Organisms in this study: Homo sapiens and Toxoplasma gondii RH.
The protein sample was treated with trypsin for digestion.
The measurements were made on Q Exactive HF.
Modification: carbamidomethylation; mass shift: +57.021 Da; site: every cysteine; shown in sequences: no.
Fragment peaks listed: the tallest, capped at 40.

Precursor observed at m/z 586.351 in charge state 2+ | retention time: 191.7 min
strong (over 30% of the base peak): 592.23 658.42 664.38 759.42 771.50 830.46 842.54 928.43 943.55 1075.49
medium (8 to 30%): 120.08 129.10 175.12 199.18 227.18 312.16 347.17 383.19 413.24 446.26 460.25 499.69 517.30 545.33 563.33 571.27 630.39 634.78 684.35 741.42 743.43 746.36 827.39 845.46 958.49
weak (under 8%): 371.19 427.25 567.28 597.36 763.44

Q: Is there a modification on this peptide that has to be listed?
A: Modifications to report: none.

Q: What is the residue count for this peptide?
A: A total of 11 residues.

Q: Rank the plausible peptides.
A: ESLALLVEAVK
How sure: 99%

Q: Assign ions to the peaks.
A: 129.10 y1-18, 312.16 b3-18, 383.19 b4-18, 413.24 internal-LVEA, 446.26 y4, 545.33 y5, 658.42 y6, 771.50 y7, 842.54 y8
Likely interfering peptide: ILLAELEQLK, 2+, precursor 585.36. Ions: 227.18 b2, 517.30 y4, 630.39 y5, 759.42 y6, 830.46 y7, 943.55 y8